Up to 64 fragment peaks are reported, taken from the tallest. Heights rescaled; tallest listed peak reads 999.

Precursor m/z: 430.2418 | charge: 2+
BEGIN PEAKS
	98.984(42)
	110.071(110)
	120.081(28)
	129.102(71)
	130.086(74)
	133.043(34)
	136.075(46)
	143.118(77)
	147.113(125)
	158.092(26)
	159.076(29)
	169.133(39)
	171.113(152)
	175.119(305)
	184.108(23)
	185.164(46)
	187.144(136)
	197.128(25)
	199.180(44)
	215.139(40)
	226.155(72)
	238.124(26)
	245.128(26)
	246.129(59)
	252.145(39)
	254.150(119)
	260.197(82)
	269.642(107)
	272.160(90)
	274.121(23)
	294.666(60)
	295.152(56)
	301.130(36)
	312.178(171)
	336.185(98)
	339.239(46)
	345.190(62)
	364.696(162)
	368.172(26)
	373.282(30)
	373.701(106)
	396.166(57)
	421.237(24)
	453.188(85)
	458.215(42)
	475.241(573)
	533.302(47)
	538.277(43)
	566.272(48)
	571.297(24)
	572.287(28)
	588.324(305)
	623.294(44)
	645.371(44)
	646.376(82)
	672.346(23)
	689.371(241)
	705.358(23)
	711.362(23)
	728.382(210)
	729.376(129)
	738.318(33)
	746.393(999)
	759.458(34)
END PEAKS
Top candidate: IGTLYHR
Confidence: secure, 99%
Mods: none
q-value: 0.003
Species: Homo sapiens
Cleavage: one end was not made by the enzyme
Order not shown by the fragments: none
Assigned peaks: 175.119 y1, 312.178 y2, 475.241 y3, 588.324 y4, 294.666 y4²⁺, 689.371 y5, 345.190 y5²⁺, 746.393 y6, 373.701 y6²⁺, 171.113 b2, 272.160 b3, 158.092 y1-NH3, 295.152 y2-NH3, 458.215 y3-NH3, 571.297 y4-NH3, 672.346 y5-NH3, 336.185 y5-H2O²⁺, 728.382 y6-H2O, 364.696 y6-H2O²⁺, 254.150 b3-H2O, 143.118 a2, 421.237 p-H2O²⁺, 159.076 internal GT, 187.144 internal TL-CO, 197.128 internal TL-H2O, 215.139 internal TL, 301.130 internal YH, 110.071 Imm-H, 136.075 Imm-Y

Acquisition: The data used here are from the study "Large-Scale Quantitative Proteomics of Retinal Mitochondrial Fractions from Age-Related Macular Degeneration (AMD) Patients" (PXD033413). Derived from Homo sapiens. Proteolytic enzyme: trypsin. What were the spectra measured on? Orbitrap Fusion Lumos.